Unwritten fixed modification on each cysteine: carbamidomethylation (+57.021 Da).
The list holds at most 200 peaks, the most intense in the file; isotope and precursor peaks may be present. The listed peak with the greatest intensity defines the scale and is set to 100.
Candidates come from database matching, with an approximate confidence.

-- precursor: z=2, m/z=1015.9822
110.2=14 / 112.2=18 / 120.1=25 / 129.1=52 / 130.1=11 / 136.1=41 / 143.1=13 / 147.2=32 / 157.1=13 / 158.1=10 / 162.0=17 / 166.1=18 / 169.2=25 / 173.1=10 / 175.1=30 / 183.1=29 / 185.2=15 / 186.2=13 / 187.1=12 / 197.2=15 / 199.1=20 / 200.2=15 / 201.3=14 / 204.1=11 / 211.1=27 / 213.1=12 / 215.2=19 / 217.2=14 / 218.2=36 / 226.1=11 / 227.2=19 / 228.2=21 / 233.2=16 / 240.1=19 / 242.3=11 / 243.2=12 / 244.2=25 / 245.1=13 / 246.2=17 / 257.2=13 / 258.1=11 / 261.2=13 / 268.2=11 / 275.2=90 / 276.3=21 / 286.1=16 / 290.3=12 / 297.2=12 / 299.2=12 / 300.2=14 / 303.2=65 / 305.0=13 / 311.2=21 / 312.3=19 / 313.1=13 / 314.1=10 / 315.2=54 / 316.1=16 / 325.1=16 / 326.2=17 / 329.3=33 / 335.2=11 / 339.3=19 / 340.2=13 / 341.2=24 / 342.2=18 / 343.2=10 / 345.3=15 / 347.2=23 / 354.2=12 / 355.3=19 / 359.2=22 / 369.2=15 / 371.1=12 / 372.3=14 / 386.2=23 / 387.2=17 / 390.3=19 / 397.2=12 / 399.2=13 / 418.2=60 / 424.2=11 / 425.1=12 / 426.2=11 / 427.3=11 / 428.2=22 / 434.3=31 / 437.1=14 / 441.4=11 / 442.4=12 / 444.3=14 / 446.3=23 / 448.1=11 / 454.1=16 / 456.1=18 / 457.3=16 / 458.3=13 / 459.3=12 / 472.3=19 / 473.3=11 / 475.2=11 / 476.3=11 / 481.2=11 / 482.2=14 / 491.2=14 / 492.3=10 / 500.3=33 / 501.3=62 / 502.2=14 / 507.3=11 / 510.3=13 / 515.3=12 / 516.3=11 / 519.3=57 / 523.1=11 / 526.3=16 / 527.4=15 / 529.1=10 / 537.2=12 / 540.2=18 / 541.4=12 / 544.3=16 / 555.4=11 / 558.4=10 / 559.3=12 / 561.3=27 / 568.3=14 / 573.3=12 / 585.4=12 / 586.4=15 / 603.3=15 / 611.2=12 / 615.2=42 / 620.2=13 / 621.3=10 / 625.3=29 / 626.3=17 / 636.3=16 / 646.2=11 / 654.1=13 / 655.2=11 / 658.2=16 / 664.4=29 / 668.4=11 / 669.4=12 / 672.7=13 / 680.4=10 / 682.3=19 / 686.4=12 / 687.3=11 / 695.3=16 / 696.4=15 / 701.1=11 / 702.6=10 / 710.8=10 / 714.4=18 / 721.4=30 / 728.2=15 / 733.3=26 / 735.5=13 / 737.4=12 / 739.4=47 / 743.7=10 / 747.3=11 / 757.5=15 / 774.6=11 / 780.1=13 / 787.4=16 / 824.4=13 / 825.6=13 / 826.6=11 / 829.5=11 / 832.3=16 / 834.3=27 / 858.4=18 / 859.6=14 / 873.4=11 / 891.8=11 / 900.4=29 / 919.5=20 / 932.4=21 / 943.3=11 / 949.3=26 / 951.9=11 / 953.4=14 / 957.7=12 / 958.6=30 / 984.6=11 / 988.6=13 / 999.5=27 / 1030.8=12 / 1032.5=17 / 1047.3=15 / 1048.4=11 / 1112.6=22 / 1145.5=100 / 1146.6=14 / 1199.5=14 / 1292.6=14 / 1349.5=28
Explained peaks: y1 +R 175.1 | y2 +C 335.2 | y3 +V 434.3 | y5 +AD 620.2 | y6 +T 721.4 | y10 1145.5 | b2 +[Delta:H(2)C(2)]-LY 303.2 | b3 +D 418.2 | b4 +T 519.3 | b5 +Y 682.3 | b6 +G 739.4 | y1-H2O 157.1 | y5-NH3 603.3 | b4-H2O 501.3 | b5-H2O 664.4 | a1 112.2 | a2 275.2 | a3 390.3 | a7 858.4 | y11 or b11-H2O 1292.6 | immonium F 120.1 | immonium Y 136.1 | b4-H2O isotope 502.2 | y10 isotope 1146.6
Candidate: [Delta:H(2)C(2)]-LYDTYGFPVDLTADVCR, 90%
PTMs: an acetaldehyde adduct on the N-terminus
Theoretical neutral mass: 2029.9455 Da
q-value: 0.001

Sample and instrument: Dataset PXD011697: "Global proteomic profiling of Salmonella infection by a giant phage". Derived from Salmonella phage SPN3US. Conditions of this sample: material: cells; medium: M9CA medium with glucose. Protease: trypsin. Instrument | Orbitrap Fusion Lumos. Fragment m/z values are accurate only to about 0.5.